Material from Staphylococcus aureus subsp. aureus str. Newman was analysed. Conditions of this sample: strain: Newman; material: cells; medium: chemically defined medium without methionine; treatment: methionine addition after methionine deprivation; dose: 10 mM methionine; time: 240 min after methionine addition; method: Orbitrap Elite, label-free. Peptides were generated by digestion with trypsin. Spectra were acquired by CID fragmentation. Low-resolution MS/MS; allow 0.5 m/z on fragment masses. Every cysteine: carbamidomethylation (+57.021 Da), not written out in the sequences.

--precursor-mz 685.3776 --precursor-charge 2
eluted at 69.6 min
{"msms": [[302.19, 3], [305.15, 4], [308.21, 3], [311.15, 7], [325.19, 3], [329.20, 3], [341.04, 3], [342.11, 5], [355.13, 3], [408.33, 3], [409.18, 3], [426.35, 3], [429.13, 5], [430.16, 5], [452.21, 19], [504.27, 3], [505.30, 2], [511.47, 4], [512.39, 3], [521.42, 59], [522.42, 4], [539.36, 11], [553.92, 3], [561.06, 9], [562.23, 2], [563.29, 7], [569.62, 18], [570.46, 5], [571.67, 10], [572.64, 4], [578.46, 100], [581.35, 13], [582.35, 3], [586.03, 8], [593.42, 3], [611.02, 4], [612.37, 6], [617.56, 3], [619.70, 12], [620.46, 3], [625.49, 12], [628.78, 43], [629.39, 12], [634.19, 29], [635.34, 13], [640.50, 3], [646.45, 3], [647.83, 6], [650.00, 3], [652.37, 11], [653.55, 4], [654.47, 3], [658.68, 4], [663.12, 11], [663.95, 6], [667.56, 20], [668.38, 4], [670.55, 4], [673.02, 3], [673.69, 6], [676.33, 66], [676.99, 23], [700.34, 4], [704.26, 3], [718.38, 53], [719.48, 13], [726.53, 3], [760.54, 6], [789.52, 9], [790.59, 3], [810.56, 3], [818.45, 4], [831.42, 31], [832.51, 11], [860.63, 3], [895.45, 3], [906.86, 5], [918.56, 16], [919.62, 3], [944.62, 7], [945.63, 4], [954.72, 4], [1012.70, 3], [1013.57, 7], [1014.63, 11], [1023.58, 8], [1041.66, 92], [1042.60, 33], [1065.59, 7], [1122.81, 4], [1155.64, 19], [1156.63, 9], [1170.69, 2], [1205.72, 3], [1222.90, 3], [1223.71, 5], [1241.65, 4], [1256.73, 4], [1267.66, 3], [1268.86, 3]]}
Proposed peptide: ITNPLLHEFGTK
Chance of being right: 99%
Molecular formula: C63H100N16O18
Theoretical neutral mass: 1368.7402 Da
Precursor mass error: +0.4 ppm
Share of listed intensity explained: 65%
Cleavages seen: 10 of 11
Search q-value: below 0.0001
Explained peaks: y3 = 305.15 | y4 = 452.21 | y5 = 581.35 | y6 = 718.38 | y7 = 831.42 | y8 = 944.62 | y9 = 1041.66 | y10 = 1155.64 | y10²⁺ = 578.46 | y11 = 1256.73 | y11²⁺ = 628.78 | b3 = 329.20 | b4 = 426.35 | b5 = 539.36 | b6 = 652.37 | b7 = 789.52 | b8 = 918.56 | b9 = 1065.59 | b11 = 1223.71 | y5-H2O = 563.29 | y6-H2O = 700.34 | y9-H2O = 1023.58 | b3-H2O = 311.15 | b4-H2O = 408.33 | b11-H2O = 1205.72 | y9²⁺ or b5-H2O = 521.42 | precursor-H2O²⁺ = 676.33 | y5+i = 582.35 | b6+i = 653.55 | y6+i = 719.48 | b7+i = 790.59 | y7+i = 832.51 | b8+i = 919.62 | y8+i = 945.63 | y9+i = 1042.60 | y10+i = 1156.63